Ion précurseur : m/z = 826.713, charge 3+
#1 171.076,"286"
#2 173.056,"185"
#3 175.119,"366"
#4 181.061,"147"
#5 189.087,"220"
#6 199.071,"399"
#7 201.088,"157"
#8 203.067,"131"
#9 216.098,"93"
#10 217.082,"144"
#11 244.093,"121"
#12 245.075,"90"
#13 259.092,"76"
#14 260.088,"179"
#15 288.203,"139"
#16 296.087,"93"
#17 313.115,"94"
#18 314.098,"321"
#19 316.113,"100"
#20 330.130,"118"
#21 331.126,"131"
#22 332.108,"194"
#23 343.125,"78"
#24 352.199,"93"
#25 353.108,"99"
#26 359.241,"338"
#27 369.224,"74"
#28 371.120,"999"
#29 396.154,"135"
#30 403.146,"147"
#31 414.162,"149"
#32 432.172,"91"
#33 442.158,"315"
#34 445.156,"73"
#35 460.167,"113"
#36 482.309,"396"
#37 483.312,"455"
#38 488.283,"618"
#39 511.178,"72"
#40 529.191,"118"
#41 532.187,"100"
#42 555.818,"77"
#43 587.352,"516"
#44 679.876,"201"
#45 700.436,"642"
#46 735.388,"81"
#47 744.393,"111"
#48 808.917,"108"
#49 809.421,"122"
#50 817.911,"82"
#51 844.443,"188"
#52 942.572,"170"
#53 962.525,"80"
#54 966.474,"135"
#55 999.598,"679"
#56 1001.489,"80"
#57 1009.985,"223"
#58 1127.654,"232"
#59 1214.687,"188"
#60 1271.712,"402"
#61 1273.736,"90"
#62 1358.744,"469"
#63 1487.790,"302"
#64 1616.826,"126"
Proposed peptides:
1. ESDGASDEAEESGSQGK(+114.04)LVEALR (almost certain)
Molecular formula: C98H160N30O45; Explained intensity: 81%; Bond coverage: 19 of 22; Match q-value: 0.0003; Source protein: Protein phosphatase 1B (PPM1B, O75688); Protein positions: 375-397; Protein's organism: Homo sapiens
Ion assignments:
173.056 int(DG)
175.119 y(1)
189.087 a(2)
199.071 b(2)-H2O
201.088 int(EA)
203.067 int(SD)
216.098 int(SQ)
217.082 b(2)
244.093 int(DGA)
245.075 int(DE)
259.092 int(EE)
260.088 int(SDG)
288.203 y(2)
314.098 b(3)-H2O
316.113 int(DEA)
330.130 int(EAE)
331.126 int(SDGA)
332.108 b(3)
359.241 y(3)
371.120 b(4)-H2O
403.146 int(ASDE)
432.172 a(5)
442.158 b(5)-H2O
445.156 int(DEAE)
460.167 b(5)
488.283 y(4)
529.191 b(6)-H2O
555.818 y(9)-NH3++
587.352 y(5)
679.876 y(12)++
700.436 y(6)
735.388 y(13)-H2O++
744.393 y(13)++
808.917 y(14)++
809.421 y(14)++ iso1
844.443 y(15)++
942.572 y(7)
966.474 y(17)++
999.598 y(8)
1009.985 y(18)++
1127.654 y(9)
1214.687 y(10)
1271.712 y(11)
1358.744 y(12)
1487.790 y(13)
1616.826 y(14)

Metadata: In terms of species, the sample is from Homo sapiens. Conditions of this sample: strain: HAP1; material: cells; dose: 5 µM; time: 4 hours; extract: diGly (ubiquitin remnant) peptide enrichment. Digestion enzyme: trypsin. Fragmentation by HCD; spectra measured on Q Exactive Plus.